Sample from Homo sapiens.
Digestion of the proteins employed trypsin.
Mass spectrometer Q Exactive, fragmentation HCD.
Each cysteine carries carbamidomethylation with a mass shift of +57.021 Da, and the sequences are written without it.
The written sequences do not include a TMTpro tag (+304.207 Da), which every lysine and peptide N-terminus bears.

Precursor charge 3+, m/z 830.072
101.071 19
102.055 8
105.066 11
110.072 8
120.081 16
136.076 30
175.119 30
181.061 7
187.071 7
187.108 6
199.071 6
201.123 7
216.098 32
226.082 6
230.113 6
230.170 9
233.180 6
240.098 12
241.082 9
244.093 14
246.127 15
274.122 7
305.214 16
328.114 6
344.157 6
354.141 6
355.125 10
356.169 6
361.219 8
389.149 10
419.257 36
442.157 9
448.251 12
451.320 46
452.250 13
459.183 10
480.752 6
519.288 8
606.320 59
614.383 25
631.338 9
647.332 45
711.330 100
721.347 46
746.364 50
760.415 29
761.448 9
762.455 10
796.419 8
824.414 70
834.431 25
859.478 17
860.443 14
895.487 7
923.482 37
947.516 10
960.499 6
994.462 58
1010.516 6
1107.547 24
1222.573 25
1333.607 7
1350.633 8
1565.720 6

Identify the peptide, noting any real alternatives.
  M[+15.9949]GSDLVSQQDICIDSASSVR: high, 99%

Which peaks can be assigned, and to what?
711.330 is b4 | 824.414 is b5 | 606.320 is y6 | 994.462 is y9 | 721.347 is y7 | 647.332 is b4-64 | 923.482 is b6 | 216.098 is SQ internal | 175.119 is y1 | 760.415 is b5-64 | 834.431 is y8 | 1222.573 is y11 | 1107.547 is y10 | 101.071 is imm(Q) | 859.478 is b6-64 | 305.214 is whole tag | 246.127 is IC-28 internal | 244.093 is QD internal | 452.250 is b1 | 448.251 is y4 | 459.183 is SQQD internal | 389.149 is DIC internal | 796.419 is a5 | 519.288 is y5 | 1350.633 is y12 | 361.219 is y3 | 274.122 is IC internal | 1333.607 is y12-17 | 895.487 is a6 | 1010.516 is b7 | 187.108 is VS internal | 344.157 is SQQ internal | 1565.720 is y14

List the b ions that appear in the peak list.
b1, b4, b5, b6 and b7.

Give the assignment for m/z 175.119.
At m/z 175.119 the ion is y1, which denotes the last residue (R), charge 1+.

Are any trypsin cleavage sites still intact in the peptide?
Missed sites: 0.